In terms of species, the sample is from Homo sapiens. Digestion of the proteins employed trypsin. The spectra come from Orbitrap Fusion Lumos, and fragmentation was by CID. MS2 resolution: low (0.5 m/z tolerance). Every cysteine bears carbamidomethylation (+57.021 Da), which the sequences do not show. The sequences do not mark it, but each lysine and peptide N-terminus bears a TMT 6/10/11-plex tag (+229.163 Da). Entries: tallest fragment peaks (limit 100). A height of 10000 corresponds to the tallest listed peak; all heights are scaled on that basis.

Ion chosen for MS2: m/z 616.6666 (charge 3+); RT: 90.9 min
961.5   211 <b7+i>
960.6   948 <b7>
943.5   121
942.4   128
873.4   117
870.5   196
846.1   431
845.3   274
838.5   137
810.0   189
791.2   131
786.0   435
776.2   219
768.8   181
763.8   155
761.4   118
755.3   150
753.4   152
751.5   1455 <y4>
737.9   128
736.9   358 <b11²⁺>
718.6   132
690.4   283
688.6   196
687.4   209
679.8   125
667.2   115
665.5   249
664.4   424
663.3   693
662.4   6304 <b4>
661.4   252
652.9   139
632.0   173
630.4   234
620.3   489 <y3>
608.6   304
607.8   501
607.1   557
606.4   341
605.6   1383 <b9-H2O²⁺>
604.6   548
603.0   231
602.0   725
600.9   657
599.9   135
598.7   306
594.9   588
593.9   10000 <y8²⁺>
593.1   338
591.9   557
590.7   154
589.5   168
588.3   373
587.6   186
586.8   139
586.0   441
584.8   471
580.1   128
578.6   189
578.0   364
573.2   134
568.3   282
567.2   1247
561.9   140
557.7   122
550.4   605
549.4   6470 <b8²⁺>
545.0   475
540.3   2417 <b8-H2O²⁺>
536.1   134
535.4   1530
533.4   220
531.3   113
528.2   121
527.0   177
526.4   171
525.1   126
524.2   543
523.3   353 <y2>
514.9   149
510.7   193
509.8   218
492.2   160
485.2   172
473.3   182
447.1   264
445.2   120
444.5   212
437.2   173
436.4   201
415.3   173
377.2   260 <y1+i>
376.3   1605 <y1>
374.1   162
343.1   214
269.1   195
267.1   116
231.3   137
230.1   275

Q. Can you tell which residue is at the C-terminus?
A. The residue is lysine (K).

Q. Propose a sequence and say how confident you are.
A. IFGDPNSHMPFK
Assignment confidence: very high